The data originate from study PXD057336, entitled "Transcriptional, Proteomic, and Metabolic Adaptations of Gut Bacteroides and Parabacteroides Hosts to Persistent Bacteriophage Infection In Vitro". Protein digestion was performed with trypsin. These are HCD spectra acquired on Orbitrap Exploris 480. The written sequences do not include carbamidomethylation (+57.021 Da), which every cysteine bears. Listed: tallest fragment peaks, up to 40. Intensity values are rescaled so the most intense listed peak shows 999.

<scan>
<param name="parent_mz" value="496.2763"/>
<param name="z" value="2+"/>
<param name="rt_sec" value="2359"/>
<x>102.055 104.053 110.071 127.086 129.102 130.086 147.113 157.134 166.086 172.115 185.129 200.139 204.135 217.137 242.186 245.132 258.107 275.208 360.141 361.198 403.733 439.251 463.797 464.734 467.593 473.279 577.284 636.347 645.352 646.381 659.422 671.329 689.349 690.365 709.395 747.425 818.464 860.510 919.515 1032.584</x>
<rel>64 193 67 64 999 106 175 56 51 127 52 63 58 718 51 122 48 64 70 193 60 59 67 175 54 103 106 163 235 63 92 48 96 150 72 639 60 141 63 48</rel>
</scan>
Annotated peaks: 129.102 [y1-H2O]; 217.137 [a2]; 747.425 [y6]; 104.053 [imm. M]; 147.113 [y1]; 860.510 [y7]; 245.132 [b2]; 130.086 [y1-NH3]; 360.141 [internal TEE]; 275.208 [y2]; 102.055 [imm. E]; 646.381 [y5]
Sequence: MITEELKK
Confidence: 0.99
Modifications: none
Error: -4.0 ppm
Intensity explained: 57%
Backbone bonds with an ion: 5 of 7
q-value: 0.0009
Residues whose order the peaks leave open: E4-L6
Looks chimeric with: AKEQLTKLEETAK (3+, m/z 496.95): 200.139 [b2]; 577.284 [y5]; 690.365 [y6]; 818.464 [y7]; 919.515 [y8]